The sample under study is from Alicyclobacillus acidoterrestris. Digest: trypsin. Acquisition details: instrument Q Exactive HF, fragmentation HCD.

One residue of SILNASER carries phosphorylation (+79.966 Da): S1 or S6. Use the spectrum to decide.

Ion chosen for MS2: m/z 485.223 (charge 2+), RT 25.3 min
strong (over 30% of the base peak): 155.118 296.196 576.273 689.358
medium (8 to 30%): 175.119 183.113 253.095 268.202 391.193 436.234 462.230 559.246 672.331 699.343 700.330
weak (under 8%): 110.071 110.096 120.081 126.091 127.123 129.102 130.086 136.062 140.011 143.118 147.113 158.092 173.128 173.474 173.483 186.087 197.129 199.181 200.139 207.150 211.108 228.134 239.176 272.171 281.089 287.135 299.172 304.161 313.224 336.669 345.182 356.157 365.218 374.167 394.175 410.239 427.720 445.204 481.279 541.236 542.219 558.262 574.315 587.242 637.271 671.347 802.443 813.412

The assignment to S1 agrees with y4 at 462.230, y5 at 576.273 and y6 at 689.358, while the assignment to S6 does not. The peptide is S(ph)ILNASER; the site is S1.

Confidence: 99%
Fragment matches:
140.011 → a1
158.092 → y1-NH3
175.119 → y1
183.113 → b2-H3PO4
186.087 → internal-NA
200.139 → internal-LN-CO
228.134 → internal-LN
253.095 → a2
281.089 → b2
287.135 → y2-NH3
296.196 → b3-H3PO4
299.172 → internal-LNA
304.161 → y2
336.669 → y6-NH3^2
345.182 → y6^2
374.167 → y3-NH3
391.193 → y3
394.175 → b3
410.239 → b4-H3PO4
436.234 → parent-H3PO4^2
445.204 → y4-NH3
462.230 → y4
481.279 → b5-H3PO4
558.262 → y5-H2O
559.246 → y5-NH3
576.273 → y5
671.347 → y6-H2O
672.331 → y6-NH3
689.358 → y6
802.443 → y7